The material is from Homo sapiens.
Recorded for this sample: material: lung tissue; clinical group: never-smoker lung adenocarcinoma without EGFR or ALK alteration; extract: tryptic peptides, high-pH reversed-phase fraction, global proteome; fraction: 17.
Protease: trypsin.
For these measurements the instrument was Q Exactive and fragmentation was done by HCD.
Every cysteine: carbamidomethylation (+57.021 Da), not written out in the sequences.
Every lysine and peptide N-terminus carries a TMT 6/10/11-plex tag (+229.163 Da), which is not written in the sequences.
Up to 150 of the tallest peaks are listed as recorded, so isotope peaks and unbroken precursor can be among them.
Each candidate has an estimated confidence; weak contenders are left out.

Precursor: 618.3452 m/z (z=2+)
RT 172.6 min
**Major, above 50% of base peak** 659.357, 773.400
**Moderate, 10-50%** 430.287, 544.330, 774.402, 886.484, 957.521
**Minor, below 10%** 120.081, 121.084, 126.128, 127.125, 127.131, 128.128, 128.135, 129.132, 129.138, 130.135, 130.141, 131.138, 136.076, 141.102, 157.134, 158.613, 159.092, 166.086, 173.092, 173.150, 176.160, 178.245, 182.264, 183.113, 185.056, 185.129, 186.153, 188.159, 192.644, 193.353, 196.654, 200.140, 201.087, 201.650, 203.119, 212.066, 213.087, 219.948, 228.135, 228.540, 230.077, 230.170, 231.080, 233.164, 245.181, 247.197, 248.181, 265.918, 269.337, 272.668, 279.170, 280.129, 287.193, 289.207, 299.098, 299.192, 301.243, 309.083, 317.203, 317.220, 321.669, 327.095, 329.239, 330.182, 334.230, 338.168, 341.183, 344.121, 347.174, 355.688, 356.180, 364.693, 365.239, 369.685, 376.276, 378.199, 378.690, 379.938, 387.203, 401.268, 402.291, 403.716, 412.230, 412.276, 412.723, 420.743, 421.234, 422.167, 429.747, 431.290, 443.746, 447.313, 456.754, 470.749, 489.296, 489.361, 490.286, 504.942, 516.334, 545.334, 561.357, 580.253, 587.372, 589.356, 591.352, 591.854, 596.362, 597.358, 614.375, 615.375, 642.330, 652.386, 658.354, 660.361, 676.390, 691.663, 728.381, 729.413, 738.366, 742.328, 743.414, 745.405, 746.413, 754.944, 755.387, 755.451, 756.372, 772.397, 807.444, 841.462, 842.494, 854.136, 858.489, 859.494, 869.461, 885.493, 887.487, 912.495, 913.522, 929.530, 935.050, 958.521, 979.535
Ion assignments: 166.086 = y1 +F, 279.170 = y2 +I, 317.203 = b1 +S, 430.287 = b2 +I, 544.330 = b3 +N, 659.357 = b4 +D, 773.400 = b5 +N, 886.484 = b6 +I, 957.521 = b7 +A, 412.276 = b2-H2O, 642.330 = b4-NH3, 755.387 = b5-H2O, 756.372 = b5-NH3, 869.461 = b6-NH3, 289.207 = a1, 402.291 = a2, 516.334 = a3, 745.405 = a5, 858.489 = a6, 929.530 = a7, 157.134 = int(IA-CO), 185.129 = int(IA), 200.140 = int(IN-CO), 228.135 = int(IN), 230.077 = int(ND), 344.121 = int(NDN), 120.081 = imm F, 230.170 = intact tag, 126.128 = reporter, 127.125 = reporter, 127.131 = reporter, 128.128 = reporter, 128.135 = reporter, 129.132 = reporter, 129.138 = reporter, 130.135 = reporter, 130.141 = reporter, 131.138 = reporter, 121.084 = imm F M+1, 231.080 = int(ND) M+1, 431.290 = b2 M+1, 545.334 = b3 M+1, 660.361 = b4 M+1, 746.413 = a5 M+1, 774.402 = b5 M+1, 859.494 = a6 M+1, 887.487 = b6 M+1, 958.521 = b7 M+1
Putative peptide: SINDNIAIF 99%
Modified residues: only the fixed ones | Formula: C53[13C]4H91N12[15N]O17 | Mass error: -0.2 ppm | Matched intensity: 79% | Bond coverage: 8 of 8 | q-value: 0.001 | Specificity: one end was not made by the enzyme